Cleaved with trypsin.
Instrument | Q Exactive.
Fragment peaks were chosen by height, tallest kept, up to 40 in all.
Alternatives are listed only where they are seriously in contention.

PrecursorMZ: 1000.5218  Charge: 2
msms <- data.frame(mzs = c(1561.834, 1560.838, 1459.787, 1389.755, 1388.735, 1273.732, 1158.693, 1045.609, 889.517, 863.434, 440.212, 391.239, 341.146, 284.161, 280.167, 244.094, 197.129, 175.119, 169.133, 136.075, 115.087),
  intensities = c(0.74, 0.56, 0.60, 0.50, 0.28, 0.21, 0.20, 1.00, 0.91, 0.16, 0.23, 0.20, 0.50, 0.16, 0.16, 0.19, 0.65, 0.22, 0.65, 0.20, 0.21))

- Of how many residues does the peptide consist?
  21 residues long.

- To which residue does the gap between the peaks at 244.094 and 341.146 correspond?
  The step is 97.052; proline (P) has residue mass 97.053 and matches it.

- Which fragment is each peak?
  391.239,y3
889.517,y9
1045.609,y11
1158.693,y12
1273.732,y13
1388.735,y14
1459.787,y15
1560.838,y16
244.094,b3
341.146,b4
440.212,b5
169.133,PV-CO internal
197.129,PV internal
1561.834,y16 13C

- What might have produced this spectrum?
  AGDPVTADDLGVGGALTVLMK 0.99